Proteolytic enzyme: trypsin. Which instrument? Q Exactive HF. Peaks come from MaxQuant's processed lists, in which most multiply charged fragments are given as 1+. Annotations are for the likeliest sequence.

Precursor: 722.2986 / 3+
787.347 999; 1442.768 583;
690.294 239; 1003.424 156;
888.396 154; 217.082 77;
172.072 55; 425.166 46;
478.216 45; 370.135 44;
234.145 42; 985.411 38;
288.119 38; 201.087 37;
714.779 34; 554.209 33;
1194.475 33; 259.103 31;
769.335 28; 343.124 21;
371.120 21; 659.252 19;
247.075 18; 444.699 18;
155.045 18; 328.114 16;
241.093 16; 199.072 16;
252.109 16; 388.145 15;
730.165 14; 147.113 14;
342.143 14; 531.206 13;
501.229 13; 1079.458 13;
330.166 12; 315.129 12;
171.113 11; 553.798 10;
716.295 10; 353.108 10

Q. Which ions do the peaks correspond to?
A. y7 = 787.347, y6 = 690.294, y9 = 1003.424, y8 = 888.396, internal SE = 217.082, b2 = 172.072, internal PPDD = 425.166, y4 = 478.216, b4-H2O = 370.135, y2 = 234.145, y9-H2O = 985.411, y5-H2O²⁺ = 288.119, internal EA = 201.087, internal PPDDE = 554.209, b3 = 259.103, y7-H2O = 769.335, b4-NH3 = 371.120, internal MD = 247.075, y8²⁺ = 444.699, b2-NH3 = 155.045, internal PDD = 328.114, b3-H2O = 241.093, internal SE-H2O = 199.072, b4 = 388.145, y1 = 147.113, b5 = 501.229, internal SEL = 330.166, internal AEN = 315.129, precursor-H2O³⁺ = 716.295

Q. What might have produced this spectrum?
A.
1. GNSELSEAENMDTPPDDESK - 99%

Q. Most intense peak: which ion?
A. The peak at m/z 787.347 belongs to y7, i.e. the last 7 residues (PPDDESK), charge 1+.

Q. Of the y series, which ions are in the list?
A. y1, y2, y4, y6, y7, y8 and y9.